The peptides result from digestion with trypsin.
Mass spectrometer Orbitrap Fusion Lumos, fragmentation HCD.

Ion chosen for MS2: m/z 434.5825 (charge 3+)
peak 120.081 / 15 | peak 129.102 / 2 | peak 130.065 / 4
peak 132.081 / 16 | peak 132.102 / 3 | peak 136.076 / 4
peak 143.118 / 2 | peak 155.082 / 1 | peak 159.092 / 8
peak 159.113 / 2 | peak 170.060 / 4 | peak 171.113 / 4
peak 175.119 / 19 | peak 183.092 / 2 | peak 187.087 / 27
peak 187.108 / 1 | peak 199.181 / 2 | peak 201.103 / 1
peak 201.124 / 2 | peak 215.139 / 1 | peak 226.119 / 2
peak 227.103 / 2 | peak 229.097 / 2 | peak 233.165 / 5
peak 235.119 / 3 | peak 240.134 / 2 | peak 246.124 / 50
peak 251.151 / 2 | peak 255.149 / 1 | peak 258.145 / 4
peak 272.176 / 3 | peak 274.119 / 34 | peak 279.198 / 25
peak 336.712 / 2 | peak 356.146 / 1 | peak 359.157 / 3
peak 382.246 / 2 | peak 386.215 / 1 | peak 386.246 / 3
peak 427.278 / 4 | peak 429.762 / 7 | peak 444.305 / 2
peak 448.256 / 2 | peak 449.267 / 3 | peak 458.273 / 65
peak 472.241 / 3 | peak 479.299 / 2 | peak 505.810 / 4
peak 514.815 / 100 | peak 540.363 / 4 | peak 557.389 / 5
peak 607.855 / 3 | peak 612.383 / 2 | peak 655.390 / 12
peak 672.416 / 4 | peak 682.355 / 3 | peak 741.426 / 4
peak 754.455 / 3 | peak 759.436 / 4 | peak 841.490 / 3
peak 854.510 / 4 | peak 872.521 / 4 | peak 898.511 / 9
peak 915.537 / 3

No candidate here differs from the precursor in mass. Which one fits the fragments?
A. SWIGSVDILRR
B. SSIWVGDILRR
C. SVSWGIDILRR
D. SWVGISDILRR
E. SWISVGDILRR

A, sequence SWIGSVDILRR. Compare the matched b and y ions: 13 for A, 7 for B, 8 for C, 11 for D and 11 for E.

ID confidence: almost certain
Ion assignments: {"143.118": "int(IG-CO)", "159.092": "imm. W", "159.113": "int(SV-CO)", "171.113": "int(IG)", "175.119": "y1", "187.108": "int(SV)", "240.134": "int(IGS-H2O)", "246.124": "a2", "258.145": "int(IGS)", "274.119": "b2", "279.198": "y4(2+)", "336.712": "y5(2+)", "359.157": "int(GSVD)", "386.246": "y6(2+)", "427.278": "y3-NH3", "429.762": "y7(2+)", "444.305": "y3", "449.267": "y8-H2O(2+)", "458.273": "y8(2+)", "505.810": "y9-H2O(2+)", "514.815": "y9(2+)", "540.363": "y4-NH3", "557.389": "y4", "607.855": "y10(2+)", "655.390": "y5-NH3", "672.416": "y5", "754.455": "y6-NH3", "841.490": "y7-NH3", "898.511": "y8-NH3", "915.537": "y8"}